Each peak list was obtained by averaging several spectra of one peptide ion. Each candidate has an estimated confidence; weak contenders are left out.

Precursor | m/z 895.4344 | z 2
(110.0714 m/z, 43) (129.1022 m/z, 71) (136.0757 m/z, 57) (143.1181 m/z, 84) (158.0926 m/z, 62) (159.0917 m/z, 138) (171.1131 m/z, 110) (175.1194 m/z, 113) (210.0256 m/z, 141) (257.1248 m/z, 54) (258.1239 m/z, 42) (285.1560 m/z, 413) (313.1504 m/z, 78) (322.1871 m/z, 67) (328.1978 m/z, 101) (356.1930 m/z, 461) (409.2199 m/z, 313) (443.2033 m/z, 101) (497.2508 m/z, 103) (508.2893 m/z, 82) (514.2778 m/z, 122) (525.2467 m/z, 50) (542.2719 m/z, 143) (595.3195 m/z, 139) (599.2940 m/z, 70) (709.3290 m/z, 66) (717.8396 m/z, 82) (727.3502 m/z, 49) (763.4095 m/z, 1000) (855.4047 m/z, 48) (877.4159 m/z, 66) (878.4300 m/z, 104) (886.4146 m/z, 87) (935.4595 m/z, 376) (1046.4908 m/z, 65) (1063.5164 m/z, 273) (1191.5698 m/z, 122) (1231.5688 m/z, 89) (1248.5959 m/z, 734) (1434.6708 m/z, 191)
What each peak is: 175.1194 [y1 +R], 322.1871 [y2 +F], 409.2199 [y3 +S], 508.2893 [y4 +V], 595.3195 [y5 +S], 763.4095 [y7 +PA], 878.4300 [y8 +D], 935.4595 [y9 +G], 1063.5164 [y10 +Q], 1191.5698 [y11 +Q], 1248.5959 [y12 +G], 1434.6708 [y13 +W], 717.8396 [y13 2+], 171.1131 [b2 +AV], 285.1560 [b3 +N], 356.1930 [b4 +A], 542.2719 [b5 +W], 599.2940 [b6 +G], 727.3502 [b7 +Q], 855.4047 [b8 +Q], 158.0926 [y1-NH3], 1046.4908 [y10-NH3], 1231.5688 [y12-NH3], 525.2467 [b5-NH3], 143.1181 [a2], 328.1978 [a4], 514.2778 [a5], 257.1248 [QQ internal], 258.1239 [AW internal], 443.2033 [AWGQ internal], 159.0917 [Imm-W]
Best candidate: AVNAWGQQGDPASVSFR 0.99
Modifications: none
Matched intensity: 89%
Bond coverage: 14 of 16
Stretches of unproven order: A1-V2, P11-A12

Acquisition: organism=Escherichia coli. Fragmented using HCD.